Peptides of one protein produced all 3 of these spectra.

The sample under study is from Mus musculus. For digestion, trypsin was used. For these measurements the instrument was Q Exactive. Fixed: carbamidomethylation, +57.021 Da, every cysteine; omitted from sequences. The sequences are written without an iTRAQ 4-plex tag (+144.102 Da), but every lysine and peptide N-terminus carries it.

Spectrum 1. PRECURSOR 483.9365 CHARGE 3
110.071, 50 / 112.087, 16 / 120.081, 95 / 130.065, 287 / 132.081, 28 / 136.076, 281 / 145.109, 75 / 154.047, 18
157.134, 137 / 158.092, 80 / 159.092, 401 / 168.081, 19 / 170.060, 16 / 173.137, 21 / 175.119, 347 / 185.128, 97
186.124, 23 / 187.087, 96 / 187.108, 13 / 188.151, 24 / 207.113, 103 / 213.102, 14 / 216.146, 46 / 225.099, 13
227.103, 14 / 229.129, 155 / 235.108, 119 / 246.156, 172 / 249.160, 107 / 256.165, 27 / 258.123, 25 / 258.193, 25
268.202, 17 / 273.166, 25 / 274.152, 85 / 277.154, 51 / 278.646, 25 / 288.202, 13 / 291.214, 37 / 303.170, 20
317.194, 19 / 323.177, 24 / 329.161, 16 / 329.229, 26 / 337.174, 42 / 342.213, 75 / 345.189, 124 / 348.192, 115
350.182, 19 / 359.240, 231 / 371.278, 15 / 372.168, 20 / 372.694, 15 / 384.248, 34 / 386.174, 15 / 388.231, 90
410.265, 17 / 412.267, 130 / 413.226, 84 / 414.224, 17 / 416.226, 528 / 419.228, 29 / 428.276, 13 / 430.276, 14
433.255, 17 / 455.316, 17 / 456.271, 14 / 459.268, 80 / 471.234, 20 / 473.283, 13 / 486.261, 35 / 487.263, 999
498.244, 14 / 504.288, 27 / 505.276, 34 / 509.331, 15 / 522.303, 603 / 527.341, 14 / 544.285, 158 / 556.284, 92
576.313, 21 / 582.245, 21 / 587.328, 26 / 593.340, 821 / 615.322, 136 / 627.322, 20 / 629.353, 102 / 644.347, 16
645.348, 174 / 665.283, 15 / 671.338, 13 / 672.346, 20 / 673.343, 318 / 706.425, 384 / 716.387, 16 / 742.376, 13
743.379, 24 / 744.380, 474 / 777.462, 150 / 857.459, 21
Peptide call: EAAAWALAYIAR (prob. 0.99)
Interpreted peaks: b4 (487.263); y5 (593.340); y4 (522.303); b3 (416.226); b6 (744.380); W immonium (159.092); y6 (706.425); y1 (175.119); b5 (673.343); Y immonium (136.076); y3 (359.240); a5 (645.348); y2 (246.156); y2-NH3 (229.129); y7 (777.462); AL-CO internal (157.134); b2 (345.189); AY internal (235.108); LAY internal (348.192); YI-CO internal (249.160); AY-CO internal (207.113); AL internal (185.128); a3 (388.231); b1 (274.152); a4 (459.268); y1-NH3 (158.092); whole tag (145.109); y3-NH3 (342.213); YI internal (277.154); y4-NH3 (505.276); ALAY internal (419.228); ALA internal (256.165); AW internal (258.123); b7 (857.459); y5-NH3 (576.313); a2 (317.194); R-NH3 immonium (112.087); AAW internal (329.161); a6 (716.387)

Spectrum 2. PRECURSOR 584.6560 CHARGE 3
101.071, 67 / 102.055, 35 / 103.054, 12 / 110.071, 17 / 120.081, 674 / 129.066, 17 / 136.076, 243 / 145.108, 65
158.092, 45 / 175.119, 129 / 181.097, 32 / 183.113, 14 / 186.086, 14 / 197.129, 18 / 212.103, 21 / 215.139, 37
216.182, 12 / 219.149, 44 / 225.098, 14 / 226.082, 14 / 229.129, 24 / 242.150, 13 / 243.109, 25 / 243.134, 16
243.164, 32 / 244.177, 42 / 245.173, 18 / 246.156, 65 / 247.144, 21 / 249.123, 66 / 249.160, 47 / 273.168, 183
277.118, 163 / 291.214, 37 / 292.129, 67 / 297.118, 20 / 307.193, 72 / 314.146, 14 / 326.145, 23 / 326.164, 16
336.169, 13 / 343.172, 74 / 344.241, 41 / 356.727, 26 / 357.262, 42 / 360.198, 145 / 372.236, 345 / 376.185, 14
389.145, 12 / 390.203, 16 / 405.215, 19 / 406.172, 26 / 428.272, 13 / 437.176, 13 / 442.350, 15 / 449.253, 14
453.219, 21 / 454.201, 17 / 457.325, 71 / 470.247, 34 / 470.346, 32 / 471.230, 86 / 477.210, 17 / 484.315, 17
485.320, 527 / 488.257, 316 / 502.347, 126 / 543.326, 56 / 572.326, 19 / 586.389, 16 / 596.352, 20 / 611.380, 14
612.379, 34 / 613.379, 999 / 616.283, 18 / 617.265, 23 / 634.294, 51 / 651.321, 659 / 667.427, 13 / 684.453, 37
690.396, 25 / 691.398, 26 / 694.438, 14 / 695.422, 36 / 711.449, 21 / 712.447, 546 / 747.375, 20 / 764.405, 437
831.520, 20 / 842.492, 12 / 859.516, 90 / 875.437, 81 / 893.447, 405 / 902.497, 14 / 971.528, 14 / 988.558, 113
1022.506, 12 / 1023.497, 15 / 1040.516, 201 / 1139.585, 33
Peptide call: QVLQVFELYQNAR (prob. 0.99)
Interpreted peaks: b4 (613.379); F immonium (120.081); y5 (651.321); b5 (712.447); b3 (485.320); y6 (764.405); y7 (893.447); b2 (372.236); y4 (488.257); Y immonium (136.076); y8 (1040.516); b1 (273.168); FE internal (277.118); y3 (360.198); y1 (175.119); b7 (988.558); b6 (859.516); y4-NH3 (471.230); y7-H2O (875.437); y3-NH3 (343.172); a3 (457.325); YQ internal (292.129); Q immonium (101.071); FE-CO internal (249.123); y2 (246.156); whole tag (145.108); y5-NH3 (634.294); y1-NH3 (158.092); VF-CO internal (219.149); a2 (344.241); a5 (684.453); EL-CO internal (215.139); b5-NH3 (695.422); E immonium (102.055); y4-H2O (470.247); y9 (1139.585); YQN internal (406.172); QN internal (243.109); y2-NH3 (229.129); VF internal (247.144); a6 (831.520); b4-NH3 (596.352); y6-NH3 (747.375); LYQ internal (405.215); a1 (245.173); YQNA internal (477.210); EL internal (243.134); FEL internal (390.203); y5++ (326.164); y8-NH3 (1023.497); VFE internal (376.185); b7-NH3 (971.528); QNA internal (314.146); b5-H2O (694.438); NA internal (186.086); LQ internal (242.150); b6-NH3 (842.492); y8-H2O (1022.506)

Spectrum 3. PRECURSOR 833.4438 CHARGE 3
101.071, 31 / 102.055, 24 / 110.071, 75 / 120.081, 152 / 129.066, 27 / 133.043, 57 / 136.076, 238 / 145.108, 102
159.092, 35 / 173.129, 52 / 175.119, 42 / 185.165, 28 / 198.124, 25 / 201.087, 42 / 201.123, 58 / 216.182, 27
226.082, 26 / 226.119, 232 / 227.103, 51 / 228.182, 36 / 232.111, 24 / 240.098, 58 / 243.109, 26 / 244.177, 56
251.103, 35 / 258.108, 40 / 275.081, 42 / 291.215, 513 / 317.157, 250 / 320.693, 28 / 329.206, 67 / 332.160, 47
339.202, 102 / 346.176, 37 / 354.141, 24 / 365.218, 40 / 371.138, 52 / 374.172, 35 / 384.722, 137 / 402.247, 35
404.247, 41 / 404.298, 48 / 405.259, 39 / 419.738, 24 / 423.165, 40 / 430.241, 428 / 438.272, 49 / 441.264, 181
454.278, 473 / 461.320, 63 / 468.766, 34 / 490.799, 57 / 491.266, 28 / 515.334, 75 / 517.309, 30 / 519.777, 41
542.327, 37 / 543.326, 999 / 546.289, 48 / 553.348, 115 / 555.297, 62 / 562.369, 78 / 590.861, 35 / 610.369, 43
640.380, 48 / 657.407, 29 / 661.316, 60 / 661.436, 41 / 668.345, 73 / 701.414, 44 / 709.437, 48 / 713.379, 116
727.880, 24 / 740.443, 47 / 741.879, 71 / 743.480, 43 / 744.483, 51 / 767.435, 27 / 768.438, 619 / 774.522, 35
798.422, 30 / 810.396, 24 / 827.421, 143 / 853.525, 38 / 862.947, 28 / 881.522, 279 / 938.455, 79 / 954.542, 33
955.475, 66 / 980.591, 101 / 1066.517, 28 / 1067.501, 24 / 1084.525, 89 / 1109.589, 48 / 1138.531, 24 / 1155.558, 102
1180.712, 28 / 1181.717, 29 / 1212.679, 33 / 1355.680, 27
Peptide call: GDILPQLVYSLAEQNCVYK (prob. 0.99)
Interpreted peaks: b4 (543.326); b6 (768.438); y1 (291.215); y2 (454.278); b3 (430.241); b7 (881.522); b2 (317.157); Y immonium (136.076); PQ internal (226.119); y5 (827.421); y4 (713.379); y3 (553.348); LPQ internal (339.202); whole tag (145.108); y8 (1155.558); b8 (980.591); y7 (1084.525); y6-NH3 (938.455); a4 (515.334); y6 (955.475); SL internal (201.123); EQ-H2O internal (240.098); C(cam) immonium (133.043); SL-CO internal (173.129); PQLV internal (438.272); b5 (640.380); a6 (740.443); AE internal (201.087); NC internal (275.081); EQ internal (258.108); a7 (853.525); YS internal (251.103); a3 (402.247); b10-H2O (1212.679); Q immonium (101.071); y7-H2O (1066.517); y10 (1355.680); QN internal (243.109); PQ-CO internal (198.124); E immonium (102.055); y8-NH3 (1138.531); y7-NH3 (1067.501); y5-NH3 (810.396)

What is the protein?
Sperm-associated antigen 6 (Spag6, Q3V0U9).

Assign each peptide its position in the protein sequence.
QVLQVFELYQNAR (5-17), GDILPQLVYSLAEQNCVYK (82-100), EAAAWALAYIAR (143-154).

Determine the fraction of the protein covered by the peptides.
9% coverage, from 44 of 509 residues.